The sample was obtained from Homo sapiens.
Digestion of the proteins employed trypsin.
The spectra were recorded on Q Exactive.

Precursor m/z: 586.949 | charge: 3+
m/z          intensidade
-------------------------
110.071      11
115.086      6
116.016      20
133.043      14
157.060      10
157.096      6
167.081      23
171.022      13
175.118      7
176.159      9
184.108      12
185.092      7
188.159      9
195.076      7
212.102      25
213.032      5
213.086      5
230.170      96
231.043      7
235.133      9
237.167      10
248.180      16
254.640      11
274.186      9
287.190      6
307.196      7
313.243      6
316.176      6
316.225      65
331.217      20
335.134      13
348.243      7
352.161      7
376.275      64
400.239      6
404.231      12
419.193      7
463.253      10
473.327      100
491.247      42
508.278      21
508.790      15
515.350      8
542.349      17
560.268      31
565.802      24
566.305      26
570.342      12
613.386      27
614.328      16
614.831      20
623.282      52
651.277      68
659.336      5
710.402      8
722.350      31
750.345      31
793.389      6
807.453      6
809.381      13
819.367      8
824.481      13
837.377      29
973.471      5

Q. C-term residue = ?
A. Lysine [K].

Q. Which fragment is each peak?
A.
133.043 imm. C(cam)
157.096 internal SP-CO
167.081 internal SP-H2O
184.108 internal PN-CO
185.092 internal SP
212.102 internal PN
230.170 intact tag
237.167 y2++
307.196 y4-H3PO4++
331.217 b1+
376.275 y1+
463.253 a2+
473.327 y2+
491.247 b2+
542.349 y3-H3PO4+
613.386 y4-H3PO4+
623.282 a3+
651.277 b3+
722.350 a4+
750.345 b4+
809.381 a5+
819.367 b5-H2O+
824.481 y6-H3PO4+
837.377 b5+

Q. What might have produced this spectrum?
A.
1. (tmt)-TC(cam)C(cam)VSPNAS(ph)PK(tmt): 99%